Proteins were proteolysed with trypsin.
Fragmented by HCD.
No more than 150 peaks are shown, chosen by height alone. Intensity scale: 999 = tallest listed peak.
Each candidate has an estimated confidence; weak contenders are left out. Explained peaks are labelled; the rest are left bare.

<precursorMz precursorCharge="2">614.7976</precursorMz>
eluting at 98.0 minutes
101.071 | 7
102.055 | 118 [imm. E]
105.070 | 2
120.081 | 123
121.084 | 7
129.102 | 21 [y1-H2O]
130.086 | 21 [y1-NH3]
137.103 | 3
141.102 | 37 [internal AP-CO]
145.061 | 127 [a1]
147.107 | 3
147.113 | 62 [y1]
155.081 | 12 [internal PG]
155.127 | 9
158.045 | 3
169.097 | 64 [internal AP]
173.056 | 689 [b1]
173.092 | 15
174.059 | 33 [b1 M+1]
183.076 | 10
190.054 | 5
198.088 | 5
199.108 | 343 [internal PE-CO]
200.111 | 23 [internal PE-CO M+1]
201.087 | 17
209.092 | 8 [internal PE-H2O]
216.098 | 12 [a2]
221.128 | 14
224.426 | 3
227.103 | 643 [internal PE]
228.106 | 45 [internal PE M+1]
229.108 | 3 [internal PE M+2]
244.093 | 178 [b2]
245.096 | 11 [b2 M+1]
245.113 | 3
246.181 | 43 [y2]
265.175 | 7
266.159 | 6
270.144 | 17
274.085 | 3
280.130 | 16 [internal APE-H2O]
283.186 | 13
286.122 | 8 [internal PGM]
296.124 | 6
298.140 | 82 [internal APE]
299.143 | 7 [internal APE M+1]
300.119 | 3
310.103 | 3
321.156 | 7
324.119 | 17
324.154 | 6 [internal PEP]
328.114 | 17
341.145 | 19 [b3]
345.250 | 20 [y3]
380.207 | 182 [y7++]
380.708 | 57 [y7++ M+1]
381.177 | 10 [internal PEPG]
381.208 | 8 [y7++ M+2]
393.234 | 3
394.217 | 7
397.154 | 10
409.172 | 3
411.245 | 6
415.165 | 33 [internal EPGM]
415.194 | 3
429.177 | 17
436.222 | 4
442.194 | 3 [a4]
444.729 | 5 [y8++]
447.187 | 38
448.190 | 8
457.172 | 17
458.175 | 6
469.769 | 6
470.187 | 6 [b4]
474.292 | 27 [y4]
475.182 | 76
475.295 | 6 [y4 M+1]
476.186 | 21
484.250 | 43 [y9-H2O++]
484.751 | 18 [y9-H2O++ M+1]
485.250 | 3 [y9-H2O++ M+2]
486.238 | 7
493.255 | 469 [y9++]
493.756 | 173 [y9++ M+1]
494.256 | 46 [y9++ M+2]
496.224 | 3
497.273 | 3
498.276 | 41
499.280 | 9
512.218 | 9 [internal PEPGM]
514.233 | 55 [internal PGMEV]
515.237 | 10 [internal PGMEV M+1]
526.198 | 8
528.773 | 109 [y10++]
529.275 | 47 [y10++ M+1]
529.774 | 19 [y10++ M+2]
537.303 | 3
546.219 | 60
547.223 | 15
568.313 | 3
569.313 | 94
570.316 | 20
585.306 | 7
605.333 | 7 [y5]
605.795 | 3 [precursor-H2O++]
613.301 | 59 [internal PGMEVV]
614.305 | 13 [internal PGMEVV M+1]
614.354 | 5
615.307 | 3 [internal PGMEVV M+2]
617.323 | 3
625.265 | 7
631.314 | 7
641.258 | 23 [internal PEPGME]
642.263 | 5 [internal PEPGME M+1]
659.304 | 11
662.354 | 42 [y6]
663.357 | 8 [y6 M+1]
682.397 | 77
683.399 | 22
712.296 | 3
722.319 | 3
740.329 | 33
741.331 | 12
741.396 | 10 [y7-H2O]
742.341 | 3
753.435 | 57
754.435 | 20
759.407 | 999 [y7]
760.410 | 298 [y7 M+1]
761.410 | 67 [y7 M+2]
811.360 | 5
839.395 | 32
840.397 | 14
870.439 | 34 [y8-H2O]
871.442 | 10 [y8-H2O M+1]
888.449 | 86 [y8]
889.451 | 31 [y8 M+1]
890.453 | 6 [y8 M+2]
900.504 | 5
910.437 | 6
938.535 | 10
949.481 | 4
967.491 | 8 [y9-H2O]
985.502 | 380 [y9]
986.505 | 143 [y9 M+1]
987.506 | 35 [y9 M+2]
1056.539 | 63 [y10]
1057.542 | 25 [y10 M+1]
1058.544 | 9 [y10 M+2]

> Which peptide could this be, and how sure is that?
(carb)-EAPEPGMEVVK
Assignment confidence: near certain

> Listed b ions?
b1, b2, b3 and b4.

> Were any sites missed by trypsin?
It has none.